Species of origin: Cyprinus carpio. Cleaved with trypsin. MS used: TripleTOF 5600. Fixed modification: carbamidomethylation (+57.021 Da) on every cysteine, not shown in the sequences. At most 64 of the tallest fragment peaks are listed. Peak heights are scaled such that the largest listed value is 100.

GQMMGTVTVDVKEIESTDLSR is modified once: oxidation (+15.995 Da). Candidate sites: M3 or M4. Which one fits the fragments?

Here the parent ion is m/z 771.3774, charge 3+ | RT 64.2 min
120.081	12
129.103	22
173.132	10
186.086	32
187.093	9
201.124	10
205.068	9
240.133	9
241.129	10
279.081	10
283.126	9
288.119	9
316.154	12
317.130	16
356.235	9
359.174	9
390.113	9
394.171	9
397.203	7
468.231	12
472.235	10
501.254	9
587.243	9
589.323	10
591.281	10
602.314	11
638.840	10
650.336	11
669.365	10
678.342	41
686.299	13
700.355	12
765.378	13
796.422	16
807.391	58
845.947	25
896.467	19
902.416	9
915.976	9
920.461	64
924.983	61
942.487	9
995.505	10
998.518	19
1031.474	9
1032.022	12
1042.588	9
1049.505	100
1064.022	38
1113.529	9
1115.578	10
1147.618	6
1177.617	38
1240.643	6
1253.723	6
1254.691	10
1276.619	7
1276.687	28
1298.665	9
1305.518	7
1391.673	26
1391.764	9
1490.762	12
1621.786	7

The modified site is M4, giving GQMM(+15.99)GTVTVDVKEIESTDLSR. Looking at b3 at 317.130 and y18²⁺ at 998.518, the match is with M4, not with M3.

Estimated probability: 95%
Interpreted peaks: b2 (186.086), int(TV) (201.124), int(MM(+15.99)) (279.081), int(TVD) (316.154), b3 (317.130), y11²⁺ (638.840), y6 (678.342), precursor-H2O³⁺ (765.378), y14²⁺ (796.422), y7 (807.391), y15²⁺ (845.947), y16²⁺ (896.467), y17-H2O²⁺ (915.976), y8 (920.461), y17²⁺ (924.983), y18²⁺ (998.518), y19-CH4SO²⁺ (1032.022), y9 (1049.505), y19²⁺ (1064.022), y10 (1177.617), y11 (1276.687), y13 (1490.762)